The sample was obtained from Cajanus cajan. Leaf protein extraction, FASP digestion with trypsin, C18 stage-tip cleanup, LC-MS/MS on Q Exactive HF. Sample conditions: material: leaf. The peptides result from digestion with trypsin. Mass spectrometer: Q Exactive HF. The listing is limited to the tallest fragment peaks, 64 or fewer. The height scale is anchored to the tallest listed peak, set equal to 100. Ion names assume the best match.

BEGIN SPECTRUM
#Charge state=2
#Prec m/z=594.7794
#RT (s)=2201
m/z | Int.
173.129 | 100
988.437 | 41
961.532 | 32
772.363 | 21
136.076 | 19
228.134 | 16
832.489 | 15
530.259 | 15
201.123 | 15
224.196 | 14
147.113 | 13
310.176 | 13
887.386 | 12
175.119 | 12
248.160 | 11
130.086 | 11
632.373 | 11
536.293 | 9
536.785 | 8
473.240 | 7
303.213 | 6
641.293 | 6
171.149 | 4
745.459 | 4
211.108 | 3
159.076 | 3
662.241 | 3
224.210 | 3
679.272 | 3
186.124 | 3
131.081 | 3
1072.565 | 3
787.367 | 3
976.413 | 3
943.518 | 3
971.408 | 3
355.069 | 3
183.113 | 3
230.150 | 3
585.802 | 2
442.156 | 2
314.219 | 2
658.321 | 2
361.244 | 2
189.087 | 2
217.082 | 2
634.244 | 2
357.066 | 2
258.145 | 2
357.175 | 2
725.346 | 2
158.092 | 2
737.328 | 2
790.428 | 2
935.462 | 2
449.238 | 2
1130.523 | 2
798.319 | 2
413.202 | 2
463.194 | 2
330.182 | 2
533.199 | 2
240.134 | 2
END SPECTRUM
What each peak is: y1+ (147.11); y2+ (310.18); y3+ (473.24); y4+ (530.26); y5+ (658.32); y6+ (772.36); y7+ (887.39); y8+ (988.44); b2+ (201.12); y1-NH3+ (130.09); y8-NH3+ (971.41); b2-H2O+ (183.11); b6-H2O+ (641.29); a2+ (173.13); internal-TD-CO (189.09); internal-TD (217.08); internal-NQGY (463.19); imm Y (136.08)
Putative IDs: {"SITDNQGYYK": "99%"}
Calculated monoisotopic mass: 1187.5459 Da
Intensity explained: 56%
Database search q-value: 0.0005
Source protein: Nodal modulator 1 (KK1_030785, A0A151RYF3)
Position in protein: 354-363
Protein's organism: Cajanus cajan
Measured neutral mass: 1187.544 Da
Residues the ladder does not order: S1-I2